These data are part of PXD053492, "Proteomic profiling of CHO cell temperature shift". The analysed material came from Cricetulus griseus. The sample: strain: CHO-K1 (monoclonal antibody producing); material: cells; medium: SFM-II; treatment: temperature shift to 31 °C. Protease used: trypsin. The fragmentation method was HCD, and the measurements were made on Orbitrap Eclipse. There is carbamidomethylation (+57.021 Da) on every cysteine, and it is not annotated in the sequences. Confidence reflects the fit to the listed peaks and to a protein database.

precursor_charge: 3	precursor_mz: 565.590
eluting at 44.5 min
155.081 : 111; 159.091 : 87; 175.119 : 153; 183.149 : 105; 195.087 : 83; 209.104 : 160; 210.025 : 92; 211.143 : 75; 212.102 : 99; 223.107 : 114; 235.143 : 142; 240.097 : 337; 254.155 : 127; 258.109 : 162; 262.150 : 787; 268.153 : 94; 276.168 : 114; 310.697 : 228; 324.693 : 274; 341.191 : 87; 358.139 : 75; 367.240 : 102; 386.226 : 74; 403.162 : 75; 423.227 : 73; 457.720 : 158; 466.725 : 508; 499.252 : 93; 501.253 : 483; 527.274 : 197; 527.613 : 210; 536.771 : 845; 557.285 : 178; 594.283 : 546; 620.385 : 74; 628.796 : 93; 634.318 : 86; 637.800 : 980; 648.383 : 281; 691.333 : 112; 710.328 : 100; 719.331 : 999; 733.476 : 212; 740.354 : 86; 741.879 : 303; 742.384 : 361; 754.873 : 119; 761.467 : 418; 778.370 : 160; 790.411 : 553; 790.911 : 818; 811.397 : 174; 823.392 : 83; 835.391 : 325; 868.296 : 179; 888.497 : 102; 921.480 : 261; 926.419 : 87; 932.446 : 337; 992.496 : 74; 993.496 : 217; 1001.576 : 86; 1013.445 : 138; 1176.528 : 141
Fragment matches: 175.119: y1, 240.097: b2-H2O, 258.109: b2, 262.150: y2, 403.162: b3-H2O, 501.253: y8++, 536.771: y9++, 594.283: y10++, 628.796: y11-H2O++, 637.800: y11++, 710.328: y12-H2O++, 719.331: y12++, 740.354: internal-PEEIRD
Best hit: EQYSDAPEEIRDSR
Reliability: near certain
Modified residues: none
Molecular formula: C69H107N21O29
Bonds covered: 7 of 13
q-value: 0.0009
Protein: Neuroguidin (Ngdn, G3HDG3)
Measured neutral mass: 1693.748 Da
Probable co-eluting peptide: LPSRPPLPGSGGSQSGAK, charge 3, m/z 564.97; its peaks: 211.143: b2, 634.318: y7, 648.383: b6, 691.333: y8, 761.467: b7, 778.370: y9, 835.391: y10, 932.446: y11